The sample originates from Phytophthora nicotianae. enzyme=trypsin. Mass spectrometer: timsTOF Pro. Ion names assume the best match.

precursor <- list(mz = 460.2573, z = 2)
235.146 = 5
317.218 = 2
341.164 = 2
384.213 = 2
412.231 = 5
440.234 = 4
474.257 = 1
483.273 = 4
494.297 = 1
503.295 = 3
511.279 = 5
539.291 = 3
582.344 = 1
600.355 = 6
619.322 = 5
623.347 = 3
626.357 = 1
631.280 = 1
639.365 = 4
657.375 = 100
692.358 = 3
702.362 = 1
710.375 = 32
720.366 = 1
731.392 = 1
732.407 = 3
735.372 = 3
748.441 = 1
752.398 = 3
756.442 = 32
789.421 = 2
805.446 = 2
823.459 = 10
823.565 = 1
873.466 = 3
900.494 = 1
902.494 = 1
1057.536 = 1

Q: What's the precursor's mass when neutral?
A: The neutral mass is 918.500 Da, from (m/z − 1.00728) × 2.

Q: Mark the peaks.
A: 235.15 is a2 | 317.22 is y3 | 341.16 is int GPW | 503.30 is y4 | 600.36 is y5 | 657.38 is y6 | 702.36 is b6 | 756.44 is y7

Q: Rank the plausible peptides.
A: YVGPWVAK [almost certain, 99%]

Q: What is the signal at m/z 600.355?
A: The peak at m/z 600.355 belongs to y5, i.e. the last 5 residues (PWVAK), charge 1+.

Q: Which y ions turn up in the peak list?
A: y3, y4, y5, y6 and y7.

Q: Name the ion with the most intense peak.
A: The peak at m/z 657.375 comes from y6, that is, the last 6 residues (GPWVAK), charge 1+.

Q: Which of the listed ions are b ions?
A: b6.